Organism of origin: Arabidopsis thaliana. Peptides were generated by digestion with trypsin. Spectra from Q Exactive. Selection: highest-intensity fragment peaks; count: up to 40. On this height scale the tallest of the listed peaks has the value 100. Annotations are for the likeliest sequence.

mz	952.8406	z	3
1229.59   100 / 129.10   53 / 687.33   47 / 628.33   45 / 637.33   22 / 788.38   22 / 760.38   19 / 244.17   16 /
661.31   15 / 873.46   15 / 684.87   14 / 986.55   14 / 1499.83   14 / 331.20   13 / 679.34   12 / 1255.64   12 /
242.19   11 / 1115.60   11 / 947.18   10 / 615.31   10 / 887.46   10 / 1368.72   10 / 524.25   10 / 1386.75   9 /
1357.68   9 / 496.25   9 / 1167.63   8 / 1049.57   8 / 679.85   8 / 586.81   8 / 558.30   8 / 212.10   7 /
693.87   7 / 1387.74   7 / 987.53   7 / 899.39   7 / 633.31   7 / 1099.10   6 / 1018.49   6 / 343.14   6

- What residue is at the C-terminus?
  It is lysine (K).

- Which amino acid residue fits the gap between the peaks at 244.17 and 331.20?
  The spacing comes out at 87.03. That corresponds to serine (S), residue mass 87.03.

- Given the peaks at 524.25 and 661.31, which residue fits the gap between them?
  The residue mass of histidine (H) is 137.06, which matches the gap of 137.06.

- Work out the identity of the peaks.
  244.17,y2 +PK
331.20,y3 +S
687.33,y7
788.38,y8 +T
887.46,y9 +V
1018.49,y10 +M
1229.59,y12 +PN
1357.68,y13 +K
679.34,y13²⁺
524.25,b5
661.31,b6 +H
760.38,b7 +V
873.46,b8 +L
986.55,b9 +L
1115.60,b10 +E
558.30,b10²⁺
586.81,b11²⁺ +G
637.33,b12²⁺ +T
1386.75,b13 +L
693.87,b13²⁺
1499.83,b14 +L
129.10,y1-H2O
1255.64,b12-H2O
628.33,b12-H2O²⁺
1368.72,b13-H2O
684.87,b13-H2O²⁺
496.25,a5
633.31,a6
947.18,precursor-NH3³⁺
212.10,int. PN
242.19,int. LK
343.14,int. PNM

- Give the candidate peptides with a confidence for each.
  ALSDHHVLLEGTLLKPNMVTPGSDSPK
Assignment confidence: 99%

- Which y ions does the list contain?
  y2, y3, y7, y8, y9, y10, y12 and y13.

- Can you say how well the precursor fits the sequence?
  With a calculated m/z of 952.8357, the error comes to +5.2 ppm.